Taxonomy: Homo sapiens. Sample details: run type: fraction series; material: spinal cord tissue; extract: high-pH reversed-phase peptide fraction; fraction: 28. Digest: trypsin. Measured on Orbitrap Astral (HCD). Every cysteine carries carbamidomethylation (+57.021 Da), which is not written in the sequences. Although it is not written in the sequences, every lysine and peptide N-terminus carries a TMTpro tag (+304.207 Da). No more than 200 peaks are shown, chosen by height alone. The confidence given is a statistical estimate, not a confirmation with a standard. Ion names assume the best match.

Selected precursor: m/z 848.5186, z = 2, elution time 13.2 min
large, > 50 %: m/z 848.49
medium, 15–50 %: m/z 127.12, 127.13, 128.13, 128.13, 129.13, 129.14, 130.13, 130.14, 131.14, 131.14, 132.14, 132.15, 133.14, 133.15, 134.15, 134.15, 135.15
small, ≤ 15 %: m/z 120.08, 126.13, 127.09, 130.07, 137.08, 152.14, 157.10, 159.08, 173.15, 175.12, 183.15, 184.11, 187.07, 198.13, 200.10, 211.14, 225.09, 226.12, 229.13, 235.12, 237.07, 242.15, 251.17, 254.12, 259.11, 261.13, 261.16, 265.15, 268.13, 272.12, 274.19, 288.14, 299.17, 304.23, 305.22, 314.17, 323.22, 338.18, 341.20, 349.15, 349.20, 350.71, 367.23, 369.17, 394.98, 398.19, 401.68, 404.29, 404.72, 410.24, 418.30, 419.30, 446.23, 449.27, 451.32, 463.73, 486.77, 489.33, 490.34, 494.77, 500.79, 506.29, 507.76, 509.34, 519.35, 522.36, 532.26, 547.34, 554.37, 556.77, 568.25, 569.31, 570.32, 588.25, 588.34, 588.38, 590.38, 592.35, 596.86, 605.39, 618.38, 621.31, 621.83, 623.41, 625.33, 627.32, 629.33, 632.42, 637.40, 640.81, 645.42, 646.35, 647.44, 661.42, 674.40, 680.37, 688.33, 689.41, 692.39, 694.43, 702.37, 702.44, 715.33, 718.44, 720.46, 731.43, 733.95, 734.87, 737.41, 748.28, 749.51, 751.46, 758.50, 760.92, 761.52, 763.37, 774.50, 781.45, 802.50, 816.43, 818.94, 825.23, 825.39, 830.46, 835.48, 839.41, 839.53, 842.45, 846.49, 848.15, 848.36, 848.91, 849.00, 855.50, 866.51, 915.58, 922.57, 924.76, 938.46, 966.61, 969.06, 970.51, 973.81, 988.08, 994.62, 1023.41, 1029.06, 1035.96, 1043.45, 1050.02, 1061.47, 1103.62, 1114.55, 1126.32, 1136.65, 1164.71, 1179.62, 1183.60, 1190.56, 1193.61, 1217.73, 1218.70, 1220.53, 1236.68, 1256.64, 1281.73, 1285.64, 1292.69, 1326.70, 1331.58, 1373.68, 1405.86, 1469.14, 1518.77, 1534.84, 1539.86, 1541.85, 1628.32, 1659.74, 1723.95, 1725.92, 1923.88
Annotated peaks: reporter = 126.13, reporter = 127.12, reporter = 127.13, reporter = 128.13, reporter = 128.13, reporter = 129.13, reporter = 129.14, reporter = 130.13, reporter = 130.14, reporter = 131.14, reporter = 131.14, reporter = 132.14, reporter = 132.15, reporter = 133.14, reporter = 133.15, reporter = 134.15, reporter = 134.15, reporter = 135.15, b1 = 418.30, y1 = 451.32, a2 = 519.35, b2 = 547.34, a3 = 590.38, b3 = 618.38, y2 = 637.40, a4 = 661.42, b4 = 689.41, y3 = 694.43, a5 = 774.50, y4 = 781.45, b5 = 802.50, b6 = 915.58
Shortlist:
1. LEAAILSGWK - very high
Mods: only the fixed ones
Chemical formula: C67[13C]14H132N14[15N]4O20
Bond coverage: 9 of 9
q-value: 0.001
From protein: F-box only protein 4 (FBXO4, Q9UKT5)
Protein positions: 23-32
Precursor neutral mass: 1695.023 Da